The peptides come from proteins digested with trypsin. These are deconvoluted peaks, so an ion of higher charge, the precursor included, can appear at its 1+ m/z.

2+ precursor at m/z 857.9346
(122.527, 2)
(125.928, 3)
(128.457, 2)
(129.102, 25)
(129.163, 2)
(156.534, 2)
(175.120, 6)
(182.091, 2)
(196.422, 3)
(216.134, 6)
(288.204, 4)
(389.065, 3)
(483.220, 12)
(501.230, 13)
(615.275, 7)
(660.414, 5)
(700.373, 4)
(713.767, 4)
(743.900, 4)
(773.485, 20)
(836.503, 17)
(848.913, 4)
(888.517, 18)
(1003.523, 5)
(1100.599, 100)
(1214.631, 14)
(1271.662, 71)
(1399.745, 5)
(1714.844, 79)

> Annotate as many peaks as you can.
175.120 y1 +R | 288.204 y2 +L | 660.414 y6 | 773.485 y7 +L | 888.517 y8 +D | 1100.599 y10 +PD | 1214.631 y11 +N | 1271.662 y12 +G | 1399.745 y13 +K | 700.373 y13 2+ | 743.900 y14 2+ +S | 501.230 b5 | 615.275 b6 +N | 483.220 b5-H2O | 216.134 internal SK

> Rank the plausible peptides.
[Acetyl]-ADSKGNPDDLSTAILR
Confidence: 99%
Other possibilities: none in contention

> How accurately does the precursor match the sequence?
Calculation gives m/z 857.9339, hence an error of +0.8 ppm.